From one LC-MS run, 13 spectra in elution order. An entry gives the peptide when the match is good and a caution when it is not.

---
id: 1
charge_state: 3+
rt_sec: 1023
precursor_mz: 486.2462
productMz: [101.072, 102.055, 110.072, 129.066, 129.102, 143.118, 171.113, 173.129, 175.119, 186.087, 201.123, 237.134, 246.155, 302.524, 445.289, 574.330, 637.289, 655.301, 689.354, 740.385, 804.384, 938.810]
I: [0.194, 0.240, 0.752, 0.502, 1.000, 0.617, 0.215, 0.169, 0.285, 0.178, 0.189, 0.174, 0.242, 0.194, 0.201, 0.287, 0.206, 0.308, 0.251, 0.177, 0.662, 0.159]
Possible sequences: unknown

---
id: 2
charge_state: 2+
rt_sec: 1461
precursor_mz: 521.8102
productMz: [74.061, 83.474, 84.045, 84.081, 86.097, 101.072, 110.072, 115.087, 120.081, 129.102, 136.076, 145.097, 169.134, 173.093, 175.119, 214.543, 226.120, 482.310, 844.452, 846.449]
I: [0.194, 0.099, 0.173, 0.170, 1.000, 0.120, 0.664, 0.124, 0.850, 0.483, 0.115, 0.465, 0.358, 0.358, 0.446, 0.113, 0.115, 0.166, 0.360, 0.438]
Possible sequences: unknown

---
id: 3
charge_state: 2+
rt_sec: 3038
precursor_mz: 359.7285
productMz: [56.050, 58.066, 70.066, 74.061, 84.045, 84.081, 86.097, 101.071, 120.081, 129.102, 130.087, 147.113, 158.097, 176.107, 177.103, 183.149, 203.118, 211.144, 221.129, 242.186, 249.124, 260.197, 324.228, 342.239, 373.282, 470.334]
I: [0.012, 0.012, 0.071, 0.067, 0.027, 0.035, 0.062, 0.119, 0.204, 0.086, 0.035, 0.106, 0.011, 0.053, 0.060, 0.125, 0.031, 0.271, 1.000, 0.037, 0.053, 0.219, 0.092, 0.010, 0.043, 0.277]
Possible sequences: none found

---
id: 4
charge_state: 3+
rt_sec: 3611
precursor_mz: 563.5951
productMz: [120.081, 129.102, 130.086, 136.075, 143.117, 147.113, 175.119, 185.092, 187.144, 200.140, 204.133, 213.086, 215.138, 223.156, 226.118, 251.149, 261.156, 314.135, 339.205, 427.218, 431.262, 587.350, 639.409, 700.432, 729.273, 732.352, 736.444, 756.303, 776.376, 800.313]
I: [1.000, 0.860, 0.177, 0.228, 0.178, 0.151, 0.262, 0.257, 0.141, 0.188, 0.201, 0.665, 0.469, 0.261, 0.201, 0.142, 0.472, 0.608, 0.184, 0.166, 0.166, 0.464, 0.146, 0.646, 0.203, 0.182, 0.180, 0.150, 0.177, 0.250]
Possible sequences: unassigned

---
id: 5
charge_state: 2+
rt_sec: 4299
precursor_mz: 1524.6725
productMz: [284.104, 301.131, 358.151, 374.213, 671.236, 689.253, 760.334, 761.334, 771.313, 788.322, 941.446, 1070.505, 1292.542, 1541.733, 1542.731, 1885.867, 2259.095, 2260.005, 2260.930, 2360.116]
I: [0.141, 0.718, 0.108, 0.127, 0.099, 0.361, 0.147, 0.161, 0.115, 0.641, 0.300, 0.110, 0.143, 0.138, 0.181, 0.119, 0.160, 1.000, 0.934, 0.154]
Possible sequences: unidentified
Some peaks fit a peptide that may have been co-isolated: YHGTDDVPNYEVDQETLEFGYAEQAR (2+, m/z 1523.68): b(2) = 301.131; b(3) = 358.151; y(3) = 374.213; b(6) = 689.253; b(7) = 788.322; y(8) = 941.446; y(13) = 1541.733

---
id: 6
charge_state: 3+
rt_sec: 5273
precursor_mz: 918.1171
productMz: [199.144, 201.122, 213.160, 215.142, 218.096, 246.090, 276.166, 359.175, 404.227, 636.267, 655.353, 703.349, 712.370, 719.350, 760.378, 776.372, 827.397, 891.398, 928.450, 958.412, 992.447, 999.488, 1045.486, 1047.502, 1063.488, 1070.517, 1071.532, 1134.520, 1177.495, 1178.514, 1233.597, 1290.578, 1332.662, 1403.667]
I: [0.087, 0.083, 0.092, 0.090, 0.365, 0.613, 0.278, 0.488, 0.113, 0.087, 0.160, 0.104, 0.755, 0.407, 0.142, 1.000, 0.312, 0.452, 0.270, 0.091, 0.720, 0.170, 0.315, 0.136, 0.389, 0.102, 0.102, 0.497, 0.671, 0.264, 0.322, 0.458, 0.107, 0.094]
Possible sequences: unknown

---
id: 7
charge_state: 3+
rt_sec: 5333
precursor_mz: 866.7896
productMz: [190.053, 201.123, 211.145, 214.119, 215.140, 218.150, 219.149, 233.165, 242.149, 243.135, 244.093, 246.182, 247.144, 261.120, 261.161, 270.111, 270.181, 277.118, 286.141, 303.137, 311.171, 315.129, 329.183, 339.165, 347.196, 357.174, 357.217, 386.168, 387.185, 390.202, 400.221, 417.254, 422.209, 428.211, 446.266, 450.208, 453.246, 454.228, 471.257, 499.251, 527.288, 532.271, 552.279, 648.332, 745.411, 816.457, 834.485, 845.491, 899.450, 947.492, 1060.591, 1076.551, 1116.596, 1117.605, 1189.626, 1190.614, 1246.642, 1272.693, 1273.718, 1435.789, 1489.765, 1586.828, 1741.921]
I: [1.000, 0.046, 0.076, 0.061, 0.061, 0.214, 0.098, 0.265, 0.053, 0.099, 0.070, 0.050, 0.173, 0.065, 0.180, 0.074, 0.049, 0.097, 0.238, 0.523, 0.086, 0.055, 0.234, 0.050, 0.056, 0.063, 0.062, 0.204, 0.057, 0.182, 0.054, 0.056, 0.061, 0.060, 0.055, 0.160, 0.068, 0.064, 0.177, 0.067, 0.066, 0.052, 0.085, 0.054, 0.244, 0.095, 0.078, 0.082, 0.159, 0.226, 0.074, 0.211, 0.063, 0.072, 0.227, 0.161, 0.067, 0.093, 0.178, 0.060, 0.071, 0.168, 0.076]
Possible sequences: not identified

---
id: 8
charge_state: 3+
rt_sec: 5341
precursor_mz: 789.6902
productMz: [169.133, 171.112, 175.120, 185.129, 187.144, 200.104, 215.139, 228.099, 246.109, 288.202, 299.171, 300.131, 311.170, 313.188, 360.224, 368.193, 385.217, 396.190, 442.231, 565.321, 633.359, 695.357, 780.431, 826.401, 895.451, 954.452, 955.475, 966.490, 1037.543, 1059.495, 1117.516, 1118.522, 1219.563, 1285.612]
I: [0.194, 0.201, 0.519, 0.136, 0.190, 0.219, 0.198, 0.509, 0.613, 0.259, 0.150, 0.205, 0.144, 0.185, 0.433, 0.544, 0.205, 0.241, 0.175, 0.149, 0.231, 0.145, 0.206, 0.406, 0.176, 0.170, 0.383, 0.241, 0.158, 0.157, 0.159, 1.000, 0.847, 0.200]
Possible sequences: unknown
Some peaks fit a peptide that may have been co-isolated: SGTLTYQMMFELR (2+, m/z 788.88): y(1) = 175.120; b(3) = 246.109; y(2) = 288.202; y(5) = 695.357; y(6) = 826.401; y(7) = 954.452; y(8) = 1117.516

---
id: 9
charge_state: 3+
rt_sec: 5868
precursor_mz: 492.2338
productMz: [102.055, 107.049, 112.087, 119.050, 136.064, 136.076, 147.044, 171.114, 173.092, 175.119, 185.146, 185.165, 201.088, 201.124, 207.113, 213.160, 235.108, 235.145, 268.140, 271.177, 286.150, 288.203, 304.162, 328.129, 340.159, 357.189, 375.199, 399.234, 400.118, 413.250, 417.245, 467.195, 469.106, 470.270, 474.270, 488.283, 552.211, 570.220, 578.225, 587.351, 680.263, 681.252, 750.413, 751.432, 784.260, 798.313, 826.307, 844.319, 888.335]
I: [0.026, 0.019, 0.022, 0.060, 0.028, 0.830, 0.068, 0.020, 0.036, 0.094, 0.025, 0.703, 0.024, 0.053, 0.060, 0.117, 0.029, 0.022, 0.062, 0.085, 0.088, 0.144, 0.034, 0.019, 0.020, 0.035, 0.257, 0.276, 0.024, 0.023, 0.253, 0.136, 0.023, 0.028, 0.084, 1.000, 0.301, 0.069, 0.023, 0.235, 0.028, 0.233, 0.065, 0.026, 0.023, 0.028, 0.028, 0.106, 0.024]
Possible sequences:
#1 (+42.01)-SIEEEDELAELR 60%
Ion assignments: y(4) = 488.283; y(3)-H2O = 399.234; y(3) = 417.245; y(2) = 288.203; y(1) = 175.119; y(2)-NH3 = 271.177; y(6)-NH3 2+ = 357.189; y(4)-H2O = 470.270; a(1) = 102.055; immonium R-NH3 = 112.087

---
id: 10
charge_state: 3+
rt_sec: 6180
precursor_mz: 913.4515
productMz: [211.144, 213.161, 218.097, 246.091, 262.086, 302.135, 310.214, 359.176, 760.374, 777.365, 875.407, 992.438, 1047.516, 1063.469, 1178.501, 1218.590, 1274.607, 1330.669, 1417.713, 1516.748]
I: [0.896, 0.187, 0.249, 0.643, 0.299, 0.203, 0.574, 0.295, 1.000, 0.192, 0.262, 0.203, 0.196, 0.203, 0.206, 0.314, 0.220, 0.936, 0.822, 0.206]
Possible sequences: unknown

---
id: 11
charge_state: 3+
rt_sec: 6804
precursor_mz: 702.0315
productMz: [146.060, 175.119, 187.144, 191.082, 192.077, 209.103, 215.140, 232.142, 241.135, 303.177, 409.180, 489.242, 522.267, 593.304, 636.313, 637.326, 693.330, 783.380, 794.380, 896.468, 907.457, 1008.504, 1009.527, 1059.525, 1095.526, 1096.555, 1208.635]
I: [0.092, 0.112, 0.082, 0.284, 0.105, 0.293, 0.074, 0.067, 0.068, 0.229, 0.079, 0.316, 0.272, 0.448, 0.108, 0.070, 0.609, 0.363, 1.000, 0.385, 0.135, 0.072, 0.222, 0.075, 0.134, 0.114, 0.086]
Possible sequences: none found

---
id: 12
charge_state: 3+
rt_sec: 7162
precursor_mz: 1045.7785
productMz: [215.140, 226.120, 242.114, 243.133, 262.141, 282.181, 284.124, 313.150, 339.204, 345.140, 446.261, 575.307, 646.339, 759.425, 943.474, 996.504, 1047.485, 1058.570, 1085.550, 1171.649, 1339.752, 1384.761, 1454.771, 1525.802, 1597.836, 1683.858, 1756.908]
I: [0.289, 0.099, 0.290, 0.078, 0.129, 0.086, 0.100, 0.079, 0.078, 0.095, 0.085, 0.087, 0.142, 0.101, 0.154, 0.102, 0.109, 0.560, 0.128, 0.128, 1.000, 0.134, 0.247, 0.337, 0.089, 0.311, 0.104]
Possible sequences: unknown

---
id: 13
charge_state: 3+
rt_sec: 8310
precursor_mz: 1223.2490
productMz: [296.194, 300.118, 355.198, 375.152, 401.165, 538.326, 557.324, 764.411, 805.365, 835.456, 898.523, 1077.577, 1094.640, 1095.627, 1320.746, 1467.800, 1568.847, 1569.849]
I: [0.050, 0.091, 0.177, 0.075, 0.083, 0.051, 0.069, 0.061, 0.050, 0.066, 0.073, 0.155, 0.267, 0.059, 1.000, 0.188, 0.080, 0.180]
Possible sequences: no reliable match

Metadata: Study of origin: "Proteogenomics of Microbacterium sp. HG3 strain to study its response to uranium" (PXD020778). Organism(s): Microbacterium sp. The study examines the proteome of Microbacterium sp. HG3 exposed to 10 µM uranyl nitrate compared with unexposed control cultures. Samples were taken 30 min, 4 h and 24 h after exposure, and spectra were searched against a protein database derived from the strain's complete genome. Conditions of this sample: strain: HG3. The enzyme used for digestion was trypsin. The mass spectrometer was Q Exactive HF.